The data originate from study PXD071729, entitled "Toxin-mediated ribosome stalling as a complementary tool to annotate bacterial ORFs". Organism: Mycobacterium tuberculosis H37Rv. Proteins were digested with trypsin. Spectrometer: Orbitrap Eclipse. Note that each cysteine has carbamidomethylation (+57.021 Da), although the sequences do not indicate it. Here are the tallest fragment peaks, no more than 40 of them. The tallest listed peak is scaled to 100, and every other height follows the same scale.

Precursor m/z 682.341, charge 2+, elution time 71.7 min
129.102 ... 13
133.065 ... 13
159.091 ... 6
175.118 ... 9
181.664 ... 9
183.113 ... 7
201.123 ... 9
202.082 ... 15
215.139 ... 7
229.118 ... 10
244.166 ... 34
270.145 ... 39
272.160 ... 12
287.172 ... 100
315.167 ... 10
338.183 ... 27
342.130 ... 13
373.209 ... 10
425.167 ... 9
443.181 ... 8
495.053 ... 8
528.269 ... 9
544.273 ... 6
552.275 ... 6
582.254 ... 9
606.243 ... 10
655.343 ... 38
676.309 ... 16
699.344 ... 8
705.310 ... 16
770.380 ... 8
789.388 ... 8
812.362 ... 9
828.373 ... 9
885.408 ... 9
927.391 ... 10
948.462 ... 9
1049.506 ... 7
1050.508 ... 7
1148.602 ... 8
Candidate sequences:
#1 SNILM[Oxidation]LGPTGCGK (confidence 90%)
Modified residues: oxidation on M5; Chemical formula: C56H98N16O19S2; Share of listed intensity explained: 31%; Protein: ATP-dependent Clp protease ATP-binding subunit ClpX (clpX, P9WPB9); Position in protein: 115-127; Organism: Mycobacterium tuberculosis; Observed mass: 1362.667 Da; Order not shown by the fragments: S1-N2, L4-M5, G7-K13
Peak labels: 129.102 y1-H2O | 202.082 b2 | 287.172 a3 | 315.167 b3 | 676.309 y7 | 789.388 y8 | 1049.506 y10 | 1050.508 y10 13C
Looks chimeric with: SGTAHYAASGEQDAFDYVR/3 at m/z 682.30, with 175.118 y1 | 552.275 y4 | 699.344 y5 | 770.380 y6 | 885.408 y7